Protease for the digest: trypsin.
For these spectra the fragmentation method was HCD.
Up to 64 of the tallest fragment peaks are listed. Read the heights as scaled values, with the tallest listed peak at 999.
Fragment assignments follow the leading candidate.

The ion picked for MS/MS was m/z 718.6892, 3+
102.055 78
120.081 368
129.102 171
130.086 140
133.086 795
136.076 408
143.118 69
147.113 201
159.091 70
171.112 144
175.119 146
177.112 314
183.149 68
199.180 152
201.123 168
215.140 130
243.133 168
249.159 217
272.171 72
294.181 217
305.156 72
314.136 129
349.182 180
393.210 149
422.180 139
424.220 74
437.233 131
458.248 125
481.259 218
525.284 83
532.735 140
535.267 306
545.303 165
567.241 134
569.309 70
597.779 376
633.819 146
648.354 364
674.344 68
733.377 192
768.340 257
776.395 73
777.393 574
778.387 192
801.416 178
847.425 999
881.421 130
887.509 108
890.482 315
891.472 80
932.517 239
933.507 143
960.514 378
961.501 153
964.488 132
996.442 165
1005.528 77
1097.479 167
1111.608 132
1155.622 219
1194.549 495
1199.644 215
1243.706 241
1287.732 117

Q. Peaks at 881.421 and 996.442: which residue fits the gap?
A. That is a gap of 115.021, so it matches aspartate (D) (residue mass 115.027).

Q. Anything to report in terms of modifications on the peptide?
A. Yes, it carries carbamidomethylation on C1.

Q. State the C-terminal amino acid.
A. K, lysine.

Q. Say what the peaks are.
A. {"102.055": "imm E", "120.081": "imm F", "129.102": "y1-H2O", "130.086": "y1-NH3", "147.113": "y1", "294.181": "y2", "314.136": "internal PTD", "424.220": "b7++", "597.779": "y10++", "733.377": "b6", "768.340": "y6", "847.425": "b7", "881.421": "y7", "932.517": "a8", "960.514": "b8", "996.442": "y8", "1097.479": "y9", "1194.549": "y10"}

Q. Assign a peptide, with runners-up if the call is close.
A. C(+57.02)RLFVGNLPTDITEEDFK (secure, 99%)